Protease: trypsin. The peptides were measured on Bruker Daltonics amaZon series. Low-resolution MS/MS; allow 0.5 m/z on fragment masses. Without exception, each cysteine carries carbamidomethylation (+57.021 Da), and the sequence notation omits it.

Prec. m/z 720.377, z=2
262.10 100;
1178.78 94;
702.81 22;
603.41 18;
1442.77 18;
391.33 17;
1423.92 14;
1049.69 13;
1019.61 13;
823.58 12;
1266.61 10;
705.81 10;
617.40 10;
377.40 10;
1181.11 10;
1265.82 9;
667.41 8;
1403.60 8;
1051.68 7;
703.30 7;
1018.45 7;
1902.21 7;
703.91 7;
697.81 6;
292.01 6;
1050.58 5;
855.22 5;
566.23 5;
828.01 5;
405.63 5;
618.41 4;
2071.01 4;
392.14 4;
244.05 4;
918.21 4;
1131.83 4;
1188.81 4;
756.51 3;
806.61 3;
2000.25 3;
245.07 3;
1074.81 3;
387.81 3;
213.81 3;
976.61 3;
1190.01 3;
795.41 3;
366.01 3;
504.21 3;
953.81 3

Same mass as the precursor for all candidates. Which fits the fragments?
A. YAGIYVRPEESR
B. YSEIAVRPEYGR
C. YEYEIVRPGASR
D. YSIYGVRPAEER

The peptide is YAGIYVRPEESR (A). Number of matched b and y ions: 11 for A, 2 for B, 7 for C and 3 for D.

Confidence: high, 99%
Fragment annotation: y2 = 262.10; b10 = 1178.78; y10^2 = 603.41; y3 = 391.33; b9 = 1049.69; b7 = 823.58; y5 = 617.40; a4 = 377.40; b11 = 1265.82; b6 = 667.41; b3 = 292.01; b9 iso1 = 1050.58; y5 iso1 = 618.41; y3 iso1 = 392.14; y9-NH3 = 1131.83; y10-NH3 = 1188.81; y6-NH3 = 756.51; b7-NH3 = 806.61; y10-NH3 iso1 = 1190.01